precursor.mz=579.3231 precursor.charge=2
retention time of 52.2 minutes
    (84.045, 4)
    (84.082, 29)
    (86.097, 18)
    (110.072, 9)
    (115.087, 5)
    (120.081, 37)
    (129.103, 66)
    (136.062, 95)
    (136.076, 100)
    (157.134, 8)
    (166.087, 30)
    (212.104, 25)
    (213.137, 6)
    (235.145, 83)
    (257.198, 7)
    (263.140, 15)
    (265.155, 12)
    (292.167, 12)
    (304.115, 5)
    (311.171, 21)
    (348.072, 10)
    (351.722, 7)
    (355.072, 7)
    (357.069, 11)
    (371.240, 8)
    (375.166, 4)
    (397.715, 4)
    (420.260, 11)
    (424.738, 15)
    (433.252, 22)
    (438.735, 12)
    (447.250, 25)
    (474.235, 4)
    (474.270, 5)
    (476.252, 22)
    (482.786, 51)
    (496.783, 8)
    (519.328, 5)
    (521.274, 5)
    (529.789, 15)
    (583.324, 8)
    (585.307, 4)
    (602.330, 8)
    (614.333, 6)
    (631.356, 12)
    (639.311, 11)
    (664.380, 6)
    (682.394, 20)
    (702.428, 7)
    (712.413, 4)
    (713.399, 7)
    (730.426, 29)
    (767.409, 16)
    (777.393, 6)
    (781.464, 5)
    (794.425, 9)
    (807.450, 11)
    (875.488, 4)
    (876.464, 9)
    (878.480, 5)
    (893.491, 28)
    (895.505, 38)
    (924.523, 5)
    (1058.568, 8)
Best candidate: VYKKYPNVF - 99%
Monoisotopic mass: 1156.6281 Da; Cleavages seen: 7 of 8; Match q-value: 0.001; Protein: S-adenosylhomocysteine hydrolase-like protein 1 (AHCYL1, O43865); Location: 237-245
What each peak is:
mz,ion
166.087,y1
265.155,y2
476.252,y4
639.311,y5
767.409,y6
895.505,y7
1058.568,y8
529.789,y8^2
263.140,b2
519.328,b4
682.394,b5
893.491,b7
447.250,b7^2
496.783,b8^2
878.480,y7-17
521.274,y8-17^2
664.380,b5-18
876.464,b7-17
438.735,b7-17^2
235.145,a2
212.104,internal PN
257.198,internal KK
292.167,internal YK
311.171,internal PNV
375.166,internal YPN
420.260,internal YKK
474.235,internal YPNV
583.324,internal YKKY
84.082,imm K-17
120.081,imm F
136.076,imm Y

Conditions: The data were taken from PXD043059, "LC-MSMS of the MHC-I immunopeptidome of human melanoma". Sample organism: Homo sapiens. Sample details: extract: MHC class I immunoprecipitated peptides. Take into account that no protease digestion was applied to these peptides. For these measurements the instrument was orbitrap.